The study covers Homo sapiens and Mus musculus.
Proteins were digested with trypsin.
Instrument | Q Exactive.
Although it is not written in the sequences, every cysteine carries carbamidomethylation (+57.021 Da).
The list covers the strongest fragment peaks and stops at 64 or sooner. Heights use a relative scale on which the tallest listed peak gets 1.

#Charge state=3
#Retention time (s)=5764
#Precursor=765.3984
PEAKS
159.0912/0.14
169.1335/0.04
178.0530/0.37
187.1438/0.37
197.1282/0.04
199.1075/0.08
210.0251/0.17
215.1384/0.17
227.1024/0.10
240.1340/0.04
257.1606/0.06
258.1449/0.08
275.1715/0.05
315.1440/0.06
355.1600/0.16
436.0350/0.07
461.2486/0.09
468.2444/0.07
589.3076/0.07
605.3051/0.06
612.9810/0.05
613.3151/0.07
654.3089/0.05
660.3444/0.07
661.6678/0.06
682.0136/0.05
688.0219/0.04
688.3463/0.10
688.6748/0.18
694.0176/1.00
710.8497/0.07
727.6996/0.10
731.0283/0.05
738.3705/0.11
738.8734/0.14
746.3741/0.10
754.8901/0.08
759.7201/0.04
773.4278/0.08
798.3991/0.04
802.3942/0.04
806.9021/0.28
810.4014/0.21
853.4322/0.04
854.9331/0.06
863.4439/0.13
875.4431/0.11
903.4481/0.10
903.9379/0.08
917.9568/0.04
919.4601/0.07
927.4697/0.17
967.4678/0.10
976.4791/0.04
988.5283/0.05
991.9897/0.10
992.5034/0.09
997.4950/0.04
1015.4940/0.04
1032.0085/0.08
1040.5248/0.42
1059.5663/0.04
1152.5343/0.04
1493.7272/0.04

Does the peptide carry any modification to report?
No, nothing to report.

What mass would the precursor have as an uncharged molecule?
2293.173 Da, from (m/z − 1.00728) × 3.

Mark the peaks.
y2: 275.1715
y3: 461.2486
y4: 589.3076
y5: 660.3444
y6: 773.4278
y12(2+): 738.3705
y13(2+): 806.9021
y14(2+): 863.4439
y15(2+): 927.4697
y16(2+): 991.9897
y16(3+): 661.6678
y17(2+): 1040.5248
y17(3+): 694.0176
y18(3+): 727.6996
b2: 215.1384
b15(2+): 853.4322
y2-18: 257.1606
y2-17: 258.1449
y14-17(2+): 854.9331
y17-17(2+): 1032.0085
b2-18: 197.1282
b12-17(2+): 688.3463
a2: 187.1438
precursor-17(3+): 759.7201
int. PEQ: 355.1600
int. PEQL: 468.2444
int. PEQLH: 605.3051
imm W: 159.0912
y12(2+) isotope: 738.8734

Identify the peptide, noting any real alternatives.
LTPEQLHSMRQAELAQWQK
Certainty: high, 99%